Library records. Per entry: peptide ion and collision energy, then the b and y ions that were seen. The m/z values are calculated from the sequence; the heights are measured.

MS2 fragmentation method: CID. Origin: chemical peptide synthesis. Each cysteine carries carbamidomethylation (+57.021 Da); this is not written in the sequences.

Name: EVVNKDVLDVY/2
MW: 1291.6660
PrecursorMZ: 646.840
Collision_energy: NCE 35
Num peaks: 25
182.081 1 y1
229.118 6 b2
281.150 10 y2
328.187 5 b3
343.179 1 b6²⁺
392.714 2 b7²⁺
396.177 5 y3
442.230 4 b4
449.256 1 b8²⁺
506.769 49 b9²⁺
509.261 7 y4
556.303 100 b10²⁺
570.325 5 b5
582.319 1 y10²⁺
608.329 1 y5
685.352 4 b6
723.356 1 y6
784.420 17 b7
851.451 2 y7
897.504 20 b8
965.494 5 y8
1012.531 35 b9
1064.562 6 y9
1111.599 12 b10
1163.631 1 y10

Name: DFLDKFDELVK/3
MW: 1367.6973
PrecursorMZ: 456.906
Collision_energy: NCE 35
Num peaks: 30
147.113 1 y1
180.136 1 y3²⁺
246.181 2 y2
263.103 16 b2
302.171 1 y5²⁺
310.158 1 b5²⁺
359.265 4 y3
375.705 6 y6²⁺
376.187 6 b3
383.692 1 b6²⁺
439.753 7 y7²⁺
441.206 4 b7²⁺
488.308 8 y4
491.214 1 b4
497.266 38 y8²⁺
505.727 1 b8²⁺
553.808 100 y9²⁺
562.269 1 b9²⁺
603.335 5 y5
611.803 1 b10²⁺
619.309 3 b5
627.342 7 y10²⁺
750.403 2 y6
766.377 1 b6
878.498 1 y7
881.404 1 b7
993.525 1 y8
1010.447 1 b8
1106.609 1 y9
1123.531 1 b9

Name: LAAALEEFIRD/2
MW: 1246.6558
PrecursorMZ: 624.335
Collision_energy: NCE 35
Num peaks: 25
185.128 2 b2
256.166 5 b3
290.146 15 y2
327.203 8 b4
340.174 1 y5²⁺
403.230 8 y3
404.695 1 y6²⁺
440.287 10 b5
461.237 1 y7²⁺
496.756 1 y8²⁺
532.275 6 y9²⁺
550.298 12 y4
557.816 100 b10²⁺
567.793 1 y10²⁺
569.329 7 b6
679.341 15 y5
698.372 7 b7
808.384 32 y6
845.440 9 b8
921.468 18 y7
958.524 15 b9
992.505 8 y8
1063.542 11 y9
1114.625 1 b10
1134.579 1 y10

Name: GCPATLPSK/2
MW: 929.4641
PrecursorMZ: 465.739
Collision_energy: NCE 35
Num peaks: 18
147.113 1 y1
218.059 30 b2
234.145 1 y2
273.168 1 y5²⁺
315.112 1 b3
331.198 5 y3
357.213 44 y7²⁺
386.149 2 b4
437.229 1 y8²⁺
444.282 5 y4
487.197 2 b5
545.329 2 y5
600.281 3 b6
616.366 1 y6
697.334 1 b7
713.419 100 y7
784.366 1 b8
873.450 1 y8

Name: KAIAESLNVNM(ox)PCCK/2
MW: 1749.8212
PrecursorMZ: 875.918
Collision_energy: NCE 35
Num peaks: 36
307.143 9 y2
313.223 6 b3
357.213 2 b7²⁺
384.261 8 b4
414.235 1 b8²⁺
467.174 4 y3
513.303 20 b5
519.712 2 y8²⁺
564.227 100 y4
576.254 2 y9²⁺
594.308 3 b11²⁺
600.335 12 b6
619.770 3 y10²⁺
684.291 2 y11²⁺
711.262 26 y5
713.419 36 b7
719.810 5 y12²⁺
722.850 2 b13²⁺
776.352 10 y13²⁺
802.865 8 b14²⁺
825.305 59 y6
827.462 29 b8
924.374 25 y7
926.531 41 b9
1038.417 50 y8
1040.573 25 b10
1151.501 19 y9
1187.609 67 b11
1238.533 47 y10
1284.662 2 b12
1367.575 21 y11
1438.612 34 y12
1444.692 4 b13
1551.696 7 y13
1604.723 3 b14
1622.734 5 y14

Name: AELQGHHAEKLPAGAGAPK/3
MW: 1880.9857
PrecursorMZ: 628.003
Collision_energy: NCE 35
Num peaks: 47
186.616 1 y4²⁺
201.087 3 b2
222.134 1 y5²⁺
244.166 5 y2
286.164 1 y7²⁺
314.171 2 b3
315.203 1 y3
334.690 15 y8²⁺
372.224 1 y4
387.188 1 b7²⁺
391.232 3 y9²⁺
422.707 1 b8²⁺
442.230 3 b4
443.261 2 y5
455.279 3 y10²⁺
487.228 4 b9²⁺
499.251 6 b5
500.283 5 y6
519.801 1 y11²⁺
551.275 32 b10²⁺
555.319 8 y12²⁺
571.320 7 y7
607.817 100 b11²⁺
636.310 2 b6
656.344 3 b12²⁺
668.373 95 y8
691.862 2 b13²⁺
692.378 5 y14²⁺
720.889 28 y15²⁺
773.369 5 b7
781.457 12 y9
784.918 16 y16²⁺
819.921 19 b17²⁺
841.460 33 y17²⁺
844.406 2 b8
868.447 1 b18²⁺
905.982 1 y18²⁺
909.552 2 y10
973.449 7 b9
1038.594 1 y11
1101.544 3 b10
1109.631 1 y12
1214.628 2 b11
1246.690 1 y13
1439.739 1 b14
1440.771 1 y15
1567.798 1 b16

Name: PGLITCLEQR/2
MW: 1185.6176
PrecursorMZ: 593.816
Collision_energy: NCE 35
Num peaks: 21
175.119 2 y1
268.166 33 b3
303.178 15 y2
353.171 23 y5²⁺
381.250 16 b4
403.695 1 y6²⁺
432.220 10 y3
460.237 1 y7²⁺
482.297 6 b5
516.779 2 y8²⁺
545.290 10 y9²⁺
545.304 10 y4
642.328 3 b6
705.335 28 y5
755.412 4 b7
806.383 100 y6
884.455 12 b8
919.467 34 y7
1012.513 4 b9
1032.551 8 y8
1089.572 7 y9